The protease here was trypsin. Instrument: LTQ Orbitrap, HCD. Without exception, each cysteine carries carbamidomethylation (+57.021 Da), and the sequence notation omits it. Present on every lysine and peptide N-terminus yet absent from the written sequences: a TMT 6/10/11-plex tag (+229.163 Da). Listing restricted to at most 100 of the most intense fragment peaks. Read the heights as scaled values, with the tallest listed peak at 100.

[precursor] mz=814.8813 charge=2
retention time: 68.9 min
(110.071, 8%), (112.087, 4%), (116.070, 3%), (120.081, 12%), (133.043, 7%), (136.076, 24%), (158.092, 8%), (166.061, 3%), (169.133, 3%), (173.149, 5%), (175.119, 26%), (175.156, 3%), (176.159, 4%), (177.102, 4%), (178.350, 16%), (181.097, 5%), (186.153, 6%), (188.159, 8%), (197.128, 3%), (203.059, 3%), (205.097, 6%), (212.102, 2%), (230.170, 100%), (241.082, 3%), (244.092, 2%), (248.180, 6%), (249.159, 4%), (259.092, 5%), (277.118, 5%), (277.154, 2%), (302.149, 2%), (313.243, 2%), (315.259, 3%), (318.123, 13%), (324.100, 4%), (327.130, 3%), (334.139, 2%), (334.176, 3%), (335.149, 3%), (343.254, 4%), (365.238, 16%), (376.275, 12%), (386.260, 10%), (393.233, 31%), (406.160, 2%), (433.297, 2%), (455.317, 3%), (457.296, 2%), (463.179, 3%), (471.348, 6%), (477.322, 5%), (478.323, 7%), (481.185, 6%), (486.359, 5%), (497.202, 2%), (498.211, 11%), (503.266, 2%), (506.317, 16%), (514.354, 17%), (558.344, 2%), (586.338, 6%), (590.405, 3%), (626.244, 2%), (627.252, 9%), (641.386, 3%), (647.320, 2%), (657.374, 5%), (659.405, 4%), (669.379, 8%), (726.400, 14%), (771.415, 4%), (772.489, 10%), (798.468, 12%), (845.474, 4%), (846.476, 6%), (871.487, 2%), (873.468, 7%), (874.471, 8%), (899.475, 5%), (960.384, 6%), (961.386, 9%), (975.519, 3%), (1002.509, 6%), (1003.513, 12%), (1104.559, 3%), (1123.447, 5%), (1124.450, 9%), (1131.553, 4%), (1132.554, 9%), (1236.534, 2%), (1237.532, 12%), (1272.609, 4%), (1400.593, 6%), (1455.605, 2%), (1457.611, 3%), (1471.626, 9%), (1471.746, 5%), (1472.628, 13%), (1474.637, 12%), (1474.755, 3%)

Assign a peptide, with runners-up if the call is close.
YLYGFEEYCR (firm)

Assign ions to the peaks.
112.087 is imm. R-NH3 | 120.081 is imm. F | 133.043 is imm. C(cam) | 136.076 is imm. Y | 158.092 is y1-NH3 | 175.119 is y1 | 230.170 is cleaved tag | 318.123 is y2-NH3 | 334.139 is int. GFE | 334.176 is int. LYG | 335.149 is y2 | 365.238 is a1 | 393.233 is b1 | 406.160 is int. FEE | 463.179 is int. GFEE | 478.323 is a2 | 481.185 is y3-NH3 | 497.202 is int. YGFE | 498.211 is y3 | 506.317 is b2 | 627.252 is y4 | 641.386 is a3 | 669.379 is b3 | 726.400 is b4 | 845.474 is a5 | 873.468 is b5 | 874.471 is b5 M+1 | 960.384 is y7 | 1002.509 is b6 | 1123.447 is y8 | 1131.553 is b7 | 1236.534 is y9

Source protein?
AT-rich interactive domain-containing protein 4B (ARID4B, Q4LE39, Homo sapiens), residues 389 to 398; the same sequence is also encoded elsewhere (other genes: 3).

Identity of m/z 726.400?
Assignment for m/z 726.400: b4, i.e. the first 4 residues (YLYG), charge 1+.

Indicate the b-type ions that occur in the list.
b1, b2, b3, b4, b5, b6 and b7.